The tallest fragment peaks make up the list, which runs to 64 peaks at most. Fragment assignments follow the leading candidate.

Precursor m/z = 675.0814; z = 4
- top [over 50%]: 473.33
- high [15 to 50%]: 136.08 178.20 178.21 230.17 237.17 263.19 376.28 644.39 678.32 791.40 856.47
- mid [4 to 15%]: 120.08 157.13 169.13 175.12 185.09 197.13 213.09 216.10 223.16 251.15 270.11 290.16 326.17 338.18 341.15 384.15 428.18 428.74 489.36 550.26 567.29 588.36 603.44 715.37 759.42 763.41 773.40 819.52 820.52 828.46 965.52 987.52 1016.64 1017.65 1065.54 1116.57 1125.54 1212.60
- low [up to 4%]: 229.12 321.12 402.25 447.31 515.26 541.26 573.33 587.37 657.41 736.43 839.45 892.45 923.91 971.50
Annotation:
y1: 376.28
y2: 473.33
y2²⁺: 237.17
y3: 587.37
y4: 644.39
y5: 759.42
y6: 856.47
y6²⁺: 428.74
y7: 971.50
b2: 251.15
b3: 338.18
b5: 550.26
b6: 678.32
b7: 791.40
b9: 987.52
b10: 1116.57
y6-NH3: 839.45
b7-H2O: 773.40
a2: 223.16
a7: 763.41
PV-CO internal: 169.13
SP internal: 185.09
PV internal: 197.13
PD internal: 213.09
GGT internal: 216.10
VE internal: 229.12
PDG internal: 270.11
PVE internal: 326.17
PDQ internal: 341.15
PDGN internal: 384.15
SPDQ internal: 428.18
imm Y: 136.08
whole tag: 230.17
Leading candidate: HISPDQLPVEYGGTMTDPDGNPK(+229.16)
Confidence: 99%
Precursor error: +0.4 ppm
Bond coverage: 14 of 22
From protein: SEC14-like protein 2 (Sec14l2, Q99J08)
Taxon: Mus musculus
Precursor neutral mass: 2696.296 Da

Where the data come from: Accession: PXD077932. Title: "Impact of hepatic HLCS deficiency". Sample from Mus musculus. Experimental condition: run type: fraction series; material: liver; genotype: Hlcs floxed; time: 24 h fasted; tmt mix: eGFP-injected control and iCre-injected Hlcs liver knockout; fraction: 23. The protease here was trypsin. Acquisition: HCD on Orbitrap Fusion Lumos.